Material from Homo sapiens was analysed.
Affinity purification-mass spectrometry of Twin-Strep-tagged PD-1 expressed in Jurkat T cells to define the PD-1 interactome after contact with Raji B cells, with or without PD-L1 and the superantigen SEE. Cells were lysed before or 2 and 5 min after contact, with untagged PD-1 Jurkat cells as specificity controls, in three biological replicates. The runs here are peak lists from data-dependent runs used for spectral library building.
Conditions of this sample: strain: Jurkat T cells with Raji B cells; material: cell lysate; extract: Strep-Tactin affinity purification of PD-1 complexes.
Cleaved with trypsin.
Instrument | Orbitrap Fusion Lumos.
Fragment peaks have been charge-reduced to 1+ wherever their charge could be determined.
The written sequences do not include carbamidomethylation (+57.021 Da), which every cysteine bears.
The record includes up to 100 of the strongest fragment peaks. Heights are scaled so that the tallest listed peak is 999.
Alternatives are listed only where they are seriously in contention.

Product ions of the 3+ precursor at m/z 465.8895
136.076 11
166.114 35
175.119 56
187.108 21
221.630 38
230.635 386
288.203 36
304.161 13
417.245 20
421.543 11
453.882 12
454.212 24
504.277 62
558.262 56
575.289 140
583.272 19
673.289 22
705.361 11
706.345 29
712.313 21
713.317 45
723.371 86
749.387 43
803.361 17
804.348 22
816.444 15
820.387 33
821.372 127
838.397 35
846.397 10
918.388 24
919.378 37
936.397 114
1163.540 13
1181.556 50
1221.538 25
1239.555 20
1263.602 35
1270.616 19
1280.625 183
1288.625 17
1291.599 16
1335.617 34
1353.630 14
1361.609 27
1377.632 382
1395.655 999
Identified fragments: y1 (175.119), y2++ (166.114), y3++ (230.635), y4 (575.289), y9 (1181.556), y10 (1280.625), b7 (821.372), b8 (936.397), b10 (1221.538), y3-H2O++ (221.630), y4-NH3 (558.262), y9-H2O (1163.540), y10-NH3 (1263.602), b7-H2O (803.361), b7-NH3 (804.348), b8-H2O (918.388), b8-NH3 (919.378), a2 (187.108), p (1395.655)
Candidates, best first:
1. DVLLQVDDERR + a calcium ion in place of two protons (+37.947 Da) (site open) | 90%
Source protein: Myosin-9 (MYH9, P35579) | Species: Homo sapiens